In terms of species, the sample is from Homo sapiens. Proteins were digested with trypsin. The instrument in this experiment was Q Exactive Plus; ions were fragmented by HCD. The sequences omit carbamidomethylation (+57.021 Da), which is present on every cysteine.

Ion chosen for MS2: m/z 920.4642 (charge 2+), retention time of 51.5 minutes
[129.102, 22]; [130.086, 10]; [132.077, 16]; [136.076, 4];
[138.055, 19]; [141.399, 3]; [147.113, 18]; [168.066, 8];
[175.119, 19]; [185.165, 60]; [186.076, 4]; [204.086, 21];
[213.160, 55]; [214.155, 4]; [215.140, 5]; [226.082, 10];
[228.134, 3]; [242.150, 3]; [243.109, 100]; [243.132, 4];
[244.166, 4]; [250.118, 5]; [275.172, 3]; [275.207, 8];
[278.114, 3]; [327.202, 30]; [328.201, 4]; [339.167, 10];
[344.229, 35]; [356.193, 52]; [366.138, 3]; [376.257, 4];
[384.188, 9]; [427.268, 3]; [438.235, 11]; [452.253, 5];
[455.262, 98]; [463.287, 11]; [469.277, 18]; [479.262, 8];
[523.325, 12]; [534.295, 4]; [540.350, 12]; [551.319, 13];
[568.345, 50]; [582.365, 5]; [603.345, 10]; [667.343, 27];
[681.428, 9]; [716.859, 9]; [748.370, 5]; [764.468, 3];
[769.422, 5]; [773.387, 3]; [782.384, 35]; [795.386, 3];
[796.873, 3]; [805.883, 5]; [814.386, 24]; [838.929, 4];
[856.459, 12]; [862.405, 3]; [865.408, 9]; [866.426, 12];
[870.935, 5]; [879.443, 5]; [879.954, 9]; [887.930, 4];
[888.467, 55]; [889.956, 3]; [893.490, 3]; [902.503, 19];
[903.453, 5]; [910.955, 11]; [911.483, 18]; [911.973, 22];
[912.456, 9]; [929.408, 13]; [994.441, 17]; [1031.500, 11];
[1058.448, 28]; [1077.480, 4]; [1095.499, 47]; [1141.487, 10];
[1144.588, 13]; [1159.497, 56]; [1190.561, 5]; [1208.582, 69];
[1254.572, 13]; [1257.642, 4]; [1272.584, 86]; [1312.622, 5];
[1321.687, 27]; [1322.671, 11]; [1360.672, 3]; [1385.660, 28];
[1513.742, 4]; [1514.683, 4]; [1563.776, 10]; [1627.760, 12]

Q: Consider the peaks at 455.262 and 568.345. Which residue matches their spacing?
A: The two peaks differ by 113.083; this matches leucine or isoleucine (L/I), residue mass 113.084.

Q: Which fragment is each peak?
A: 129.102 -> y1-18, 130.086 -> y1-17, 147.113 -> y1, 185.165 -> a2, 213.160 -> b2, 214.155 -> QI-28 internal, 215.140 -> LT internal, 228.134 -> IN internal, 242.150 -> QI internal, 243.109 -> NQ internal, 275.207 -> y2, 327.202 -> b3, 356.193 -> INQ internal, 376.257 -> y3, 427.268 -> a4, 438.235 -> b4-17, 455.262 -> b4, 463.287 -> y4, 469.277 -> INQI internal, 540.350 -> a5, 551.319 -> b5-17, 568.345 -> b5, 603.345 -> y6-64, 667.343 -> y6, 681.428 -> b6, 764.468 -> b7-18, 782.384 -> y14-64(2+), 814.386 -> y14(2+), 838.929 -> y15-64(2+), 865.408 -> y8-64, 870.935 -> y15(2+), 888.467 -> prec-64(2+), 929.408 -> y8, 1058.448 -> y9, 1095.499 -> y10-64, 1141.487 -> y10-18, 1159.497 -> y10, 1208.582 -> y11-64, 1254.572 -> y11-18, 1272.584 -> y11, 1385.660 -> y12, 1563.776 -> y14-64, 1627.760 -> y14

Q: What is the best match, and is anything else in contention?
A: VINQILTEM(+15.99)DGM(+15.99)STKK
Estimated probability: 99%

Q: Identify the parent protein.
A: Transitional endoplasmic reticulum ATPase (VCP, P55072), residues 600 to 615.

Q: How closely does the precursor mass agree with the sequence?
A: Theoretical m/z = 920.4632, thus error = +1.1 ppm.

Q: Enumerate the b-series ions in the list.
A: b2, b3, b4, b5 and b6.